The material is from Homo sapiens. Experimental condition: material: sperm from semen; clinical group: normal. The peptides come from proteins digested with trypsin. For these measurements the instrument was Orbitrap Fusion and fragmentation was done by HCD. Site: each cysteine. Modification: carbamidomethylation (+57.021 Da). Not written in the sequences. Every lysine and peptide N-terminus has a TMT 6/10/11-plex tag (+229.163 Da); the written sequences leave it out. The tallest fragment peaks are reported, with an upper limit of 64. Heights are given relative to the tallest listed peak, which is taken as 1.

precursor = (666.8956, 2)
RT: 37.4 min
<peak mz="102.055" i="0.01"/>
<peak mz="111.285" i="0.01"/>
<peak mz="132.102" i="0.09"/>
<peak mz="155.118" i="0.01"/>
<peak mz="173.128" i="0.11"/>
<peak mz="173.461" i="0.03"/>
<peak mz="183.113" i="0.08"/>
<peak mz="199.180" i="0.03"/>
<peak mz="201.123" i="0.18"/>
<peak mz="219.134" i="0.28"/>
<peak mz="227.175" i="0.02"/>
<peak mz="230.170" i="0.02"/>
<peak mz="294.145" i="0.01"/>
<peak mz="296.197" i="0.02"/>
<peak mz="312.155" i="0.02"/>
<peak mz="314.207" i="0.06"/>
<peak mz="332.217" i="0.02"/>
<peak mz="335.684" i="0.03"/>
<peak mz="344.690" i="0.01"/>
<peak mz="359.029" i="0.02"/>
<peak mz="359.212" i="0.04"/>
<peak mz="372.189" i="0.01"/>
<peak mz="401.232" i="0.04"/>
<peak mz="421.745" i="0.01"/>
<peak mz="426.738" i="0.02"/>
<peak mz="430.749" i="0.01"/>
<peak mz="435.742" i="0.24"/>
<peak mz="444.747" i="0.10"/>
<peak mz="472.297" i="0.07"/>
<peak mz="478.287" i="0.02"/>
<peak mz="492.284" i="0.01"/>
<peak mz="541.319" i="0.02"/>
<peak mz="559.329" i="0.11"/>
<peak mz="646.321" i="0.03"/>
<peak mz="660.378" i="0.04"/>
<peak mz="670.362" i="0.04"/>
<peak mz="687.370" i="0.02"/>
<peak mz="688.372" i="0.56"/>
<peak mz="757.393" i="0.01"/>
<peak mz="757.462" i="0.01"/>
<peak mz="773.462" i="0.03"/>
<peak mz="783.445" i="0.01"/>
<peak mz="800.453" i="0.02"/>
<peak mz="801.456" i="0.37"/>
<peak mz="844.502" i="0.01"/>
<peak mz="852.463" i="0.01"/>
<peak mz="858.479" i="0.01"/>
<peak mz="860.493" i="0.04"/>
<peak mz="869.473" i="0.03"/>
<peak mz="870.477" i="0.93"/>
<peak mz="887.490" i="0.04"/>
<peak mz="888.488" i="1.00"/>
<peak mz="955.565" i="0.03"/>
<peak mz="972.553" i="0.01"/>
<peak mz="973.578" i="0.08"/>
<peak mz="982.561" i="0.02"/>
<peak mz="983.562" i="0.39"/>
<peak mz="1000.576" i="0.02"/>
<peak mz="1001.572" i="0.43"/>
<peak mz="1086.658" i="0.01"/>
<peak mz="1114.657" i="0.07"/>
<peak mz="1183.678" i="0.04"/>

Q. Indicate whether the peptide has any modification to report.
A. No, there is none to report.

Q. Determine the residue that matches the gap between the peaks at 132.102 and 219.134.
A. gap=87.032; residue=serine (S); residue mass=87.032

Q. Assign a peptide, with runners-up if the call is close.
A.
1) ELSELSLLSL (confidence 99%)

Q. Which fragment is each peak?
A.
Imm-E 102.055
y1 132.102
internal-LL-CO 199.180
y2-H2O 201.123
y2 219.134
internal-LL 227.175
intact tag 230.170
y3-H2O 314.207
y3 332.217
b1 359.212
b2 472.297
b3-H2O 541.319
b3 559.329
a4 660.378
b4-H2O 670.362
b4 688.372
a5 773.462
b5-H2O 783.445
b5 801.456
a6 860.493
b6-H2O 870.477
b6 888.488
a7 973.578
b7-H2O 983.562
b7 1001.572
a8 1086.658
b8 1114.657
b9-H2O 1183.678

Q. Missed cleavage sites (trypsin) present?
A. Missed cleavages: none.

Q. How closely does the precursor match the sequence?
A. Expected m/z 666.8948; deviation +1.2 ppm.

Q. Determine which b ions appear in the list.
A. b1, b2, b3, b4, b5, b6, b7 and b8.

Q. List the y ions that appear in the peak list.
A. y1, y2 and y3.